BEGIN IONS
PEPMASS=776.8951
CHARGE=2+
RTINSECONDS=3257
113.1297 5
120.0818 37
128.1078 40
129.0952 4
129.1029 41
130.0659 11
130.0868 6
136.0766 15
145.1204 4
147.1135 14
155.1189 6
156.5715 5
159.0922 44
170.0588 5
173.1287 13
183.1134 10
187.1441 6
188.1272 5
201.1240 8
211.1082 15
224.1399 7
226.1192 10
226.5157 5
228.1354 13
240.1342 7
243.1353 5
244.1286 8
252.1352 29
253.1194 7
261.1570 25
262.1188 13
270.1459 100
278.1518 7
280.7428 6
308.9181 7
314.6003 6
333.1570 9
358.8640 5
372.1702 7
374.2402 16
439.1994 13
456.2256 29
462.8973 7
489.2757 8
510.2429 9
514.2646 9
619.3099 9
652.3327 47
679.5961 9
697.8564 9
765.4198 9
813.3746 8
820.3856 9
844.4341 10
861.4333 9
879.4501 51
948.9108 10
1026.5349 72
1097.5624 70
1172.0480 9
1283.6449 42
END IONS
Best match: [Acetyl]-LNWAFNLYDINK
Confidence: 50%
Runners-up: [Acetyl]-LNWAFNLYDLNK, probability 50%
The I/L forms fit the peaks equally well.
Observed mass: 1551.776 Da
Marked peaks under the best match: {"b2": 270.1459, "y8": 1026.5349, "y9": 1097.5624, "y7": 879.4501, "y5": 652.3327, "imm. W": 159.0922, "y10": 1283.6449, "y1-H2O": 129.1029, "a1": 128.1078, "imm. F": 120.0818, "b3": 456.2256, "b2-H2O": 252.1352, "y2": 261.1570, "y3": 374.2402, "imm. Y": 136.0766, "y1": 147.1135, "int. NL": 228.1354, "b3-NH3": 439.1994, "int. FN": 262.1188, "b4-NH3": 510.2429, "y6": 765.4198, "int. AFN": 333.1570, "y2-NH3": 244.1286, "y4": 489.2757, "int. NWA": 372.1702, "b2-NH3": 253.1194, "y1-NH3": 130.0868}

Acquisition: This sample is of Homo sapiens origin. Digestion protease: trypsin. Spectra were acquired by HCD fragmentation.